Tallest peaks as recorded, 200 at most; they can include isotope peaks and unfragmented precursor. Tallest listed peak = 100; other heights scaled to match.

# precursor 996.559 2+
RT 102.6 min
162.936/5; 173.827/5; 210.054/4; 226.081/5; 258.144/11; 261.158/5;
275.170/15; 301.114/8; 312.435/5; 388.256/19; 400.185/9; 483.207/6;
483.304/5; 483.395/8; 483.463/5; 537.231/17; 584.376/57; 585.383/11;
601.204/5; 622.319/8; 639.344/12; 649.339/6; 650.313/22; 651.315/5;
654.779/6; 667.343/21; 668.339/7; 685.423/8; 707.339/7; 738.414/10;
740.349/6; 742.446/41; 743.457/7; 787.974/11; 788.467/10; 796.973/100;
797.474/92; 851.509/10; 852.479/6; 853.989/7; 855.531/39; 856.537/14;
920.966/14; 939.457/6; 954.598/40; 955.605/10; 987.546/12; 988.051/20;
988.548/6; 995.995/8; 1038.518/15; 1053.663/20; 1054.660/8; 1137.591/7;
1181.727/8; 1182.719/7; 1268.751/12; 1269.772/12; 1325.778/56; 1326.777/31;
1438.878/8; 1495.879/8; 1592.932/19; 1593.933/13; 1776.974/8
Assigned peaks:
275.170	y2
388.256	y3
584.376	y5
685.423	y6
742.446	y7
855.531	y8
954.598	y9
1053.663	y10
1181.727	y11
1268.751	y12
1325.778	y13
1438.878	y14
1495.879	y15
1592.932	y16
796.973	y16(2+)
853.989	y17(2+)
400.185	b4
667.343	b7
939.457	b10
1038.518	b11
1137.591	b12
787.974	y16-18(2+)
537.231	b6-17
649.339	b7-18
650.313	b7-17
707.339	b8-17
258.144	a3
639.344	a7
987.546	parent-18(2+)
988.051	parent-17(2+)
301.114	internal GEN
585.383	y5 M+1
651.315	b7-17 M+1
797.474	y16(2+) M+1
856.537	y8 M+1
955.605	y9 M+1
988.548	parent-17(2+) M+1
1054.660	y10 M+1
1326.777	y13 M+1
1593.933	y16 M+1
Candidate peptides:
* VGENPGLGSQVVLGTPVIQK [0.99]
Formula: C88H150N24O28; Calculated mass: 1991.1051 Da; Backbone bonds with an ion: 15 of 19; Observed mass: 1991.103 Da

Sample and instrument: Anaerobic cultures treated 4 h with 50 µM urolithin M6 or DMSO; cells pelleted, PBS-washed, sonicated in Tris/NaCl lysis buffer with protease inhibitors; soluble proteins analysed by untargeted LC-MS/MS on an Orbitrap Fusion. Experimental condition: material: cell lysate; treatment: vehicle (DMSO); time: 4 h. Protease: trypsin. Which instrument? Orbitrap Fusion.